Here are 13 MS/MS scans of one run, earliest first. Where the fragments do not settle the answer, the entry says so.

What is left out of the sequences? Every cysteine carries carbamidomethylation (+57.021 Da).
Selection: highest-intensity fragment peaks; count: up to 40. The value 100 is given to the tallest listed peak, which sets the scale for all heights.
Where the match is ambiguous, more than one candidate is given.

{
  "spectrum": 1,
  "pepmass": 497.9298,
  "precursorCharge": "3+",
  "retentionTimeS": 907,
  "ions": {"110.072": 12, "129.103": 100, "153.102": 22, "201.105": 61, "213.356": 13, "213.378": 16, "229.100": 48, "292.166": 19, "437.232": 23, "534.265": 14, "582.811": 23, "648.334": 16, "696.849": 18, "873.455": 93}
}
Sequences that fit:
1) VPMYKPNKGQSSR (confidence 90%)
Assignments: 534.265 = y5 | 873.455 = y8 +PNK | 437.232 = y8++ | 582.811 = y10++ +YK | 648.334 = y11++ +M

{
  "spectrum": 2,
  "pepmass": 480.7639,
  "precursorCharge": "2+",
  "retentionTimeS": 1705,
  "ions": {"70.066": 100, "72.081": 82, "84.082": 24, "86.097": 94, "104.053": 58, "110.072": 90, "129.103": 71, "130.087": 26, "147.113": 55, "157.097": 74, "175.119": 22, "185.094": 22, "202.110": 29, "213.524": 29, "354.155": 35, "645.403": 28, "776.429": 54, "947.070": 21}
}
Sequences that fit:
1) SPMQATVVK (confidence 90%)
Assignments: 147.113 = y1 +K | 645.403 = y6 | 776.429 = y7 +M | 185.094 = b2 +SP | 129.103 = y1-H2O | 130.087 = y1-NH3 | 157.097 = a2 | 70.066 = Imm-P | 72.081 = Imm-V | 84.082 = Imm-K-NH3 | 104.053 = Imm-M

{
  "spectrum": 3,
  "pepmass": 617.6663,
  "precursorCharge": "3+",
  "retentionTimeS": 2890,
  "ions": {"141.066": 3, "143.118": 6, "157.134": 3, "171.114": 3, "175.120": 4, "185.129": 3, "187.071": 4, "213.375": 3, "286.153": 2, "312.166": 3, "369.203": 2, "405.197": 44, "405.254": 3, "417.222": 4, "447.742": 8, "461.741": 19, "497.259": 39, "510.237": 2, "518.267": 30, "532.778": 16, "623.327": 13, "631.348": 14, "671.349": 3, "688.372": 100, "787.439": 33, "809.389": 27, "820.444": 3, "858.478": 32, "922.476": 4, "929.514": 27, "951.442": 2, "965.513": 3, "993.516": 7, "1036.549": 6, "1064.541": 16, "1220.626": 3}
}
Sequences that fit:
1) ADLTRHDIAAVGITNQR (confidence 85%)
2) ADITRHDIAAVGITNQR (confidence 10%)
Assignments (best match): 175.120 = y1 +R | 417.222 = y3 +NQ | 518.267 = y4 +T | 631.348 = y5 +I | 688.372 = y6 +G | 787.439 = y7 +V | 858.478 = y8 +A | 929.514 = y9 +A | 187.071 = b2 +AD | 809.389 = b7 | 405.197 = b7++ | 922.476 = b8 +I | 461.741 = b8++ | 993.516 = b9 +A | 497.259 = b9++ | 1064.541 = b10 +A | 532.778 = b10++ | 1220.626 = b12 +VG | 286.153 = y2-NH3 | 671.349 = y6-NH3 | 965.513 = a9 | 1036.549 = a10 | 143.118 = int AV-CO | 157.134 = int IA-CO | 171.114 = int AV | 185.129 = int IA | 510.237 = int TRHD

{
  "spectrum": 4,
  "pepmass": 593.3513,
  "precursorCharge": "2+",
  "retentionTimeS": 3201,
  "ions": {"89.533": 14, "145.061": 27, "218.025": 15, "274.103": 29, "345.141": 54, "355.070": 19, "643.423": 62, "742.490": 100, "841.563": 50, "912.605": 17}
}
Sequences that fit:
1) FAPAGVLAPKSK (confidence 60%)
2) other (confidence 40%)
Assignments: 643.423 = y6 | 742.490 = y7 +V

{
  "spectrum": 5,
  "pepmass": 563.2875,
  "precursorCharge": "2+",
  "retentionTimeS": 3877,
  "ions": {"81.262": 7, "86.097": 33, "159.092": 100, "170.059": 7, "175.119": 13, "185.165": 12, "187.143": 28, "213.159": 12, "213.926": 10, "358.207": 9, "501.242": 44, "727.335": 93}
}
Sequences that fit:
1) VLWPEPGGDR (confidence 90%)
Assignments: 175.119 = y1 +R | 501.242 = y5 | 727.335 = y7 +PE | 213.159 = b2 +VL | 185.165 = a2 | 86.097 = Imm-L/I | 159.092 = Imm-W

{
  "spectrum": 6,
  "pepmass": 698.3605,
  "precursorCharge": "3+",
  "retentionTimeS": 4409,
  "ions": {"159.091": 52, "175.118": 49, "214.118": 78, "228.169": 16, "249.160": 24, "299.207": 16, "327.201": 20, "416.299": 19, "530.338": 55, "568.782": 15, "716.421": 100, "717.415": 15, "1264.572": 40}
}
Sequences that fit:
1) AAALVKDYSDDDIWNLKR (confidence 90%)
Assignments: 175.118 = y1 +R | 416.299 = y3 +LK | 530.338 = y4 +N | 716.421 = y5 +W | 214.118 = b3 +AAA | 327.201 = b4 +L | 1264.572 = b12 | 299.207 = a4 | 228.169 = int VK | 159.091 = Imm-W

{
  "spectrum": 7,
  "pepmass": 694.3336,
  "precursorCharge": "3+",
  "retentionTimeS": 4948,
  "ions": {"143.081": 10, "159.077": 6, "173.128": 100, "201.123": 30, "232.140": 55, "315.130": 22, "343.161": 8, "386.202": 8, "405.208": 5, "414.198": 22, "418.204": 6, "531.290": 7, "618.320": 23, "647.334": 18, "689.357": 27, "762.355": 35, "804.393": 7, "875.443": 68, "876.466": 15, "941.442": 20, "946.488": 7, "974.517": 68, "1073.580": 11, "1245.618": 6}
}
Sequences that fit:
1) SLSADGEGRFDSAVASLADGR (confidence 90%)
Assignments: 232.140 = y2 +GR | 418.204 = y4 +AD | 531.290 = y5 +L | 618.320 = y6 +S | 689.357 = y7 +A | 946.488 = y10 +SAV | 804.393 = y16++ | 201.123 = b2 +SL | 386.202 = y8-NH3++ | 173.128 = a2 | 159.077 = int SA
Likely interfering peptide: AAGDVVLDEITER, 2+, precursor 694.36. Ions: 143.081 = b2 | 315.130 = b4 | 405.208 = y3 | 414.198 = b5 | 647.334 = y5 | 875.443 = y7 | 974.517 = y8 | 1073.580 = y9

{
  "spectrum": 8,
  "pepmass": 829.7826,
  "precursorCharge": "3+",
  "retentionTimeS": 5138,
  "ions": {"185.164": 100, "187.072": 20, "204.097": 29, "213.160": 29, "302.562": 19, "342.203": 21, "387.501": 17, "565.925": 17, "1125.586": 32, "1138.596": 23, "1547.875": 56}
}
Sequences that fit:
1) VLEVM[+15.9949]AGSHPIVLPERPEVTLQG (confidence 60%)
2) other (confidence 40%)
Assignments: 204.097 = y2 +QG | 1125.586 = y10 | 1547.875 = y14 | 213.160 = b2 +VL | 342.203 = b3 +E | 187.072 = y2-NH3 | 185.164 = a2

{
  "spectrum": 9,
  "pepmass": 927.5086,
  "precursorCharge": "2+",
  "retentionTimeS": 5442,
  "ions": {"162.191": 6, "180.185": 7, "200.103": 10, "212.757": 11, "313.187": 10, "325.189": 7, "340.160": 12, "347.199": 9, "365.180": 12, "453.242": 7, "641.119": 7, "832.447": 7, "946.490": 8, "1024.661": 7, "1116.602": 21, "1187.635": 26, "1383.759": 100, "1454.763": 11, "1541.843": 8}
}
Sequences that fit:
1) QALSAPVAGLNASVLDATR (confidence 90%)
Assignments: 347.199 = y3 +ATR | 832.447 = y8 | 946.490 = y9 +N | 1116.602 = y11 +GL | 1187.635 = y12 +A | 1383.759 = y14 +PV | 1541.843 = y16 +SA | 200.103 = b2 +QA | 313.187 = b3 +L | 453.242 = b5-H2O | 325.189 = int PVAG

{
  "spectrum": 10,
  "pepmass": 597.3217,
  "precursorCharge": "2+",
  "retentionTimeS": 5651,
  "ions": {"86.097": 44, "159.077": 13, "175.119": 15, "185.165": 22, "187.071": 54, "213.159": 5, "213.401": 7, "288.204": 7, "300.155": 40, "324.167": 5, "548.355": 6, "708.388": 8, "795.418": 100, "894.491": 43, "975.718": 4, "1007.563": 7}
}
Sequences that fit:
1) GELVSCFLLR (confidence 99%)
Assignments: 175.119 = y1 +R | 288.204 = y2 +L | 548.355 = y4 +FL | 708.388 = y5 +C | 795.418 = y6 +S | 894.491 = y7 +V | 1007.563 = y8 +L | 187.071 = b2 +GE | 300.155 = b3 +L | 159.077 = a2 | 185.165 = int LV-CO | 213.159 = int LV | 86.097 = Imm-L/I

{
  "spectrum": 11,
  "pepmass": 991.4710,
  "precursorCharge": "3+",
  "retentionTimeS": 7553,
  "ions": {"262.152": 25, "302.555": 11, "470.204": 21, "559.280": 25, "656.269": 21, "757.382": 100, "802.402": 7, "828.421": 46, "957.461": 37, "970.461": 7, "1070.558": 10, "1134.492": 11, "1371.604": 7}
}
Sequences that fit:
1) WIETEFVNDIPAWDGELEAPTPAESR (confidence 90%)
Assignments: 262.152 = y2 +SR | 559.280 = y5 +PAE | 757.382 = y7 +PT | 828.421 = y8 +A | 957.461 = y9 +E | 1070.558 = y10 +L | 1134.492 = b9 | 470.204 = int PAWD | 656.269 = int PAWDGE

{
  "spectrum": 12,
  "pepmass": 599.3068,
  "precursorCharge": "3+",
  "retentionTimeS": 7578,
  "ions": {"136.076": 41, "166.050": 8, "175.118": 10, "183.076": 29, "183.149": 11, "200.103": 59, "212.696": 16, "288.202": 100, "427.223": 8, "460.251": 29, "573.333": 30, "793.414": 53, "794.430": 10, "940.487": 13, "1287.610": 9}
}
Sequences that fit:
1) AQVPLSEMFGYIGDLR (confidence 99%)
Assignments: 175.118 = y1 +R | 288.202 = y2 +L | 460.251 = y4 +GD | 573.333 = y5 +I | 793.414 = y7 +GY | 940.487 = y8 +F | 1287.610 = y11 +SEM | 200.103 = b2 +AQ | 183.076 = b2-NH3 | 136.076 = Imm-Y

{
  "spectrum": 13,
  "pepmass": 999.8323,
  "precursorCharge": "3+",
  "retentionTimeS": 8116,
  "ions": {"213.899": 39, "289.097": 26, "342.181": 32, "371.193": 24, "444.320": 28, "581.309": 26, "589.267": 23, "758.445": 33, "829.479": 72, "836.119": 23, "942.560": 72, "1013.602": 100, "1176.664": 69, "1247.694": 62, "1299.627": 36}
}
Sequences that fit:
1) VGANPAAAYDINAACAGYAYAIAQADALIK (confidence 90%)
Assignments: 444.320 = y4 | 758.445 = y7 +QAD | 829.479 = y8 +A | 942.560 = y9 +I | 1013.602 = y10 +A | 1176.664 = y11 +Y | 1247.694 = y12 +A | 342.181 = b4 | 581.309 = b7 +PAA | 1299.627 = b14 | 289.097 = int CAG | 371.193 = int ADAL | 589.267 = int PAAAYD

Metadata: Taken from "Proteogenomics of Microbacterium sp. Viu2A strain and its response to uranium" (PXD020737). The sample originates from Microbacterium sp. Shotgun proteomics of the bacterium Microbacterium sp. Viu2A exposed to 10 µM uranyl nitrate versus an unexposed control. Cells were sampled 30 min, 4 h and 24 h after exposure, and proteins were identified against a database derived from the strain's complete genome. Sample details: strain: Viu2A. Digestion enzyme: trypsin. The instrument used was Q Exactive HF.